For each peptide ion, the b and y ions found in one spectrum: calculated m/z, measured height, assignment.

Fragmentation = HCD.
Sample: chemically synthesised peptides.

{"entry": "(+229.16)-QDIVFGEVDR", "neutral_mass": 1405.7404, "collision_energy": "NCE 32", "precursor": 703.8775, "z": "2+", "masses": [175.119, 290.146, 358.229, 389.214, 473.256, 575.278, 586.340, 685.408, 722.347, 821.415, 832.477, 889.498, 934.499, 1018.541, 1049.526, 1117.609, 1232.636], "heights": [100, 3, 24, 24, 84, 10, 44, 66, 26, 27, 29, 25, 76, 57, 48, 12, 74], "ann": ["y1", "y2", "b1", "y3", "b2", "y5", "b3", "b4", "y6", "y7", "b5", "b6", "y8", "b7", "y9", "b8", "b9"]}

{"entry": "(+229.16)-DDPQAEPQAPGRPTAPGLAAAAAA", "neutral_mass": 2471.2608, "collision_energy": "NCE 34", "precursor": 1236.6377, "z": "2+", "masses": [345.197, 460.224, 557.277, 685.335, 712.399, 746.373, 756.373, 880.942, 885.415, 1014.521, 1050.040, 1085.558, 1110.526, 1121.077, 1156.595, 1181.564, 1192.114, 1291.712, 1362.749, 1587.860, 1716.903, 1787.940], "heights": [15, 100, 2, 7, 2, 2, 9, 1, 20, 2, 4, 5, 3, 6, 5, 4, 3, 6, 2, 12, 2, 1], "ann": ["b1", "b2", "b3", "b4", "y9", "b12^2", "b5", "b15^2", "b6", "b18^2", "b19^2", "b20^2", "b8", "b21^2", "b22^2", "b9", "b23^2", "y15", "y16", "y18", "y19", "y20"]}

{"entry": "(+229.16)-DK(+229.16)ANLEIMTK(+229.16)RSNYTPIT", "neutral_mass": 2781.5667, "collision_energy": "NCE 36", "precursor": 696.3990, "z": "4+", "masses": [120.066, 233.150, 330.202, 345.197, 351.731, 387.250, 444.271, 500.813, 565.335, 611.369, 621.877, 687.397, 730.427, 784.782, 813.466, 818.464, 827.463, 888.510], "heights": [36, 18, 64, 36, 18, 18, 55, 36, 100, 18, 45, 27, 27, 45, 36, 82, 36, 18], "ann": ["y1", "y2", "y3", "b1", "b2^2", "b3^2", "b4^2", "b5^2", "b6^2", "b10^3", "b7^2", "b8^2", "b13^3", "b14^3", "y17^3", "b15^3", "y12^2", "b17^3"]}

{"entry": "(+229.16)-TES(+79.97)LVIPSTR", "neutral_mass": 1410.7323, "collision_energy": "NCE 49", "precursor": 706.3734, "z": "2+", "masses": [175.119, 276.167, 331.218, 363.199, 460.260, 573.336, 672.404, 785.488], "heights": [89, 16, 39, 5, 100, 15, 6, 4], "ann": ["y1", "y2", "b1", "y3", "b2", "y5", "y6", "y7"]}

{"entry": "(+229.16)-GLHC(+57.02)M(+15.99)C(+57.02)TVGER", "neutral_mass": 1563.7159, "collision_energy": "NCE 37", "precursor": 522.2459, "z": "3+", "masses": [175.119, 269.171, 287.192, 349.186, 361.183, 400.276, 422.704, 460.251, 502.719, 537.335, 553.243, 561.299, 583.231, 697.365, 721.330, 868.365, 1028.396], "heights": [43, 35, 13, 47, 36, 100, 18, 37, 6, 84, 4, 49, 5, 9, 67, 11, 6], "ann": ["y1", "b3^2", "b1", "b4^2", "y3", "b2", "b5^2", "y4", "b6^2", "b3", "b7^2", "y5", "y9^2", "b4", "y6", "y7", "y8"]}

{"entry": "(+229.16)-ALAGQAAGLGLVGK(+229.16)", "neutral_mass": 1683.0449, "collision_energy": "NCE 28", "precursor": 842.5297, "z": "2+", "masses": [301.207, 376.276, 414.291, 433.297, 485.328, 532.366, 542.350, 645.450, 670.409, 692.430, 702.471, 741.446, 812.483, 815.555, 869.504, 872.577, 943.614, 982.588, 1014.651, 1039.610, 1142.709, 1152.694, 1199.731, 1251.762, 1270.768, 1308.784, 1383.852], "heights": [51, 23, 64, 100, 66, 44, 24, 12, 46, 4, 60, 48, 47, 14, 23, 52, 36, 30, 31, 13, 7, 17, 30, 24, 23, 4, 14], "ann": ["b1", "y1", "b2", "y2", "b3", "y3", "b4", "y4", "b5", "y13^2", "y5", "b6", "b7", "y6", "b8", "y7", "y8", "b9", "y9", "b10", "y10", "b11", "y11", "b12", "y12", "b13", "y13"]}

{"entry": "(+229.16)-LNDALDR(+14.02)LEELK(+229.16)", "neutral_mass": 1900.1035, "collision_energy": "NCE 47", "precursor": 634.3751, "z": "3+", "masses": [343.254, 376.276, 457.297, 489.360, 515.827, 521.298, 572.324, 618.402, 642.361, 643.361, 665.401, 706.883, 747.445, 756.445, 860.529, 871.472], "heights": [30, 55, 17, 31, 16, 3, 100, 22, 5, 45, 11, 3, 21, 14, 14, 23], "ann": ["b1", "y1", "b2", "y2", "y6^2", "b7^2", "b3", "y3", "b9^2", "b4", "y9^2", "b10^2", "y4", "b5", "y5", "b6"]}

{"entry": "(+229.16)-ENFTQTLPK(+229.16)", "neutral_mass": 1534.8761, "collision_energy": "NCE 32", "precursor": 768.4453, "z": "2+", "masses": [359.213, 376.276, 473.256, 473.328, 586.413, 620.324, 687.460, 721.372, 815.519, 849.430, 916.567, 950.478, 1063.562, 1177.678], "heights": [18, 8, 11, 100, 10, 14, 13, 10, 7, 16, 11, 26, 38, 9], "ann": ["b1", "y1", "b2", "y2", "y3", "b3", "y4", "b4", "y5", "b5", "y6", "b6", "b7", "y8"]}

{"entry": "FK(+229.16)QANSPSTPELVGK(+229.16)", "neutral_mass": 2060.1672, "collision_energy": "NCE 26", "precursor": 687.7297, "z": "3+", "masses": [376.276, 433.297, 436.276, 532.366, 578.842, 645.450, 871.545, 905.504], "heights": [17, 100, 50, 50, 17, 17, 67, 17], "ann": ["y1", "y2", "y6^2", "y3", "y9^2", "y4", "y6", "b6"]}

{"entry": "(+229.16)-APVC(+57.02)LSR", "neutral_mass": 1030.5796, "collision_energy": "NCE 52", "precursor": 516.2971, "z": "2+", "masses": [175.119, 262.151, 301.207, 375.235, 398.260, 497.328, 535.266, 634.334, 657.359, 731.387], "heights": [66, 12, 100, 7, 25, 40, 6, 3, 8, 8], "ann": ["y1", "y2", "b1", "y3", "b2", "b3", "y4", "y5", "b4", "y6"]}